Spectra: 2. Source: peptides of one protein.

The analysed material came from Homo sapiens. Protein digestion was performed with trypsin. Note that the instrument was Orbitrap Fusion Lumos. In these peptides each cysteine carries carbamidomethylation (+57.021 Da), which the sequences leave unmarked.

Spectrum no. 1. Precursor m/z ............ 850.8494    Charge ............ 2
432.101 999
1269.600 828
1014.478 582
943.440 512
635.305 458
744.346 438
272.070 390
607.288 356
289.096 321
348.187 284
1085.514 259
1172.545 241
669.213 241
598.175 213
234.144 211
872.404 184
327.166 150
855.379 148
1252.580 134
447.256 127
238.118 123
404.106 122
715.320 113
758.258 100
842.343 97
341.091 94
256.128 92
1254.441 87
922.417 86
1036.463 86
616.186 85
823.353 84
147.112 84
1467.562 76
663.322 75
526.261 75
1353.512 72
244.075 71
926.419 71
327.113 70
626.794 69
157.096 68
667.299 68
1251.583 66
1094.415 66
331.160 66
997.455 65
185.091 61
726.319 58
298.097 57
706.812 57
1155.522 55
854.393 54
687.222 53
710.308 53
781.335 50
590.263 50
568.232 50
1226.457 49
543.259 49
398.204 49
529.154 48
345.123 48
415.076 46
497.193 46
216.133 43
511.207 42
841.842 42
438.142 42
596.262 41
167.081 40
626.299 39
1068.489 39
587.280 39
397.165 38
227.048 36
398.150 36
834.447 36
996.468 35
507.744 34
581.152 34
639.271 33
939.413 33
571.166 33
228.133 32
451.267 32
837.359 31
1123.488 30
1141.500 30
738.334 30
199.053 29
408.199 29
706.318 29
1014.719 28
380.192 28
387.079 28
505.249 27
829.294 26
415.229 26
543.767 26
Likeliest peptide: CQ(-nh3)CPSAAAQHCVNSK (confidence 90%)
Identified fragments: 432.101 -> b3, 1269.600 -> y12, 1014.478 -> y9, 943.440 -> y8, 635.305 -> y12^2+, 744.346 -> y6, 272.070 -> b2, 607.288 -> y5, 348.187 -> y3, 1085.514 -> y10, 1172.545 -> y11, 669.213 -> b6-H2O, 598.175 -> b5-H2O, 234.144 -> y2, 872.404 -> y7, 327.166 -> PSAA internal, 855.379 -> y7-NH3, 1252.580 -> y12-NH3, 447.256 -> y4, 238.118 -> PSA-H2O internal, 404.106 -> a3, 715.320 -> y13^2+, 758.258 -> b7, 842.343 -> precursor-NH3^2+, 256.128 -> PSA internal, 1254.441 -> b11, 616.186 -> b5, 147.112 -> y1, 1467.562 -> b13, 526.261 -> PSAAAQ internal, 1353.512 -> b12, 244.075 -> a2, 926.419 -> y8-NH3, 327.113 -> CPS-H2O internal, 626.794 -> y12-NH3^2+, 157.096 -> PS-CO internal, 1251.583 -> y12-H2O, 1094.415 -> b10, 331.160 -> y3-NH3, 997.455 -> y9-NH3, 185.091 -> PS internal, 298.097 -> HC internal, 706.812 -> y13-NH3^2+, 1155.522 -> y11-NH3, 854.393 -> y7-H2O, 687.222 -> b6, 590.263 -> y5-NH3, 543.259 -> y10^2+, 398.204 -> PSAAA internal, 529.154 -> b4, 345.123 -> CPS internal, 415.076 -> b3-NH3, 497.193 -> AQHC internal, 216.133 -> y2-H2O, 511.207 -> HCVN internal, 841.842 -> precursor-H2O^2+, 167.081 -> PS-H2O internal, 626.299 -> y12-H2O^2+, 1068.489 -> y10-NH3, 397.165 -> HCV internal, 996.468 -> y9-H2O, 507.744 -> y9^2+, 408.199 -> AAQH internal, 706.318 -> y13-H2O^2+, 829.294 -> b8

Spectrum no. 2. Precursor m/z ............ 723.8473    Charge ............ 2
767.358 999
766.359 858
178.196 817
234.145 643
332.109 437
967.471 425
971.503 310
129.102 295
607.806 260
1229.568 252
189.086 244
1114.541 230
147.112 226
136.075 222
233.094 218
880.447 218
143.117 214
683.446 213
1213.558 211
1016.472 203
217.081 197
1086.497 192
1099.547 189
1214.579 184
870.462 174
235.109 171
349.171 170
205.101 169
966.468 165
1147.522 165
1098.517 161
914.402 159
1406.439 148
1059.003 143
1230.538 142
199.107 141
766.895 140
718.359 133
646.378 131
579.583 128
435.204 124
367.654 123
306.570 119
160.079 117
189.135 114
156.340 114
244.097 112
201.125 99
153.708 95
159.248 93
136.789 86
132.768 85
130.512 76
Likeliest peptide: MTDQTSHLALDSK (confidence 99%)
Identified fragments: 234.145 -> y2, 971.503 -> y9, 129.102 -> y1-H2O, 607.806 -> y11^2+, 147.112 -> y1, 233.094 -> b2, 1213.558 -> b11, 1214.579 -> y11, 870.462 -> y8, 349.171 -> y3, 205.101 -> a2, 1098.517 -> b10, 914.402 -> b8, 646.378 -> y6

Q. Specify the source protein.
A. Integrin beta-8 (ITGB8, P26012).

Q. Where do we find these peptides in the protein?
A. MTDQTSHLALDSK (283-295), CQCPSAAAQHCVNSK (583-597).

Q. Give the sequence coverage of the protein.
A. 4% of the sequence (28 out of 769 residues).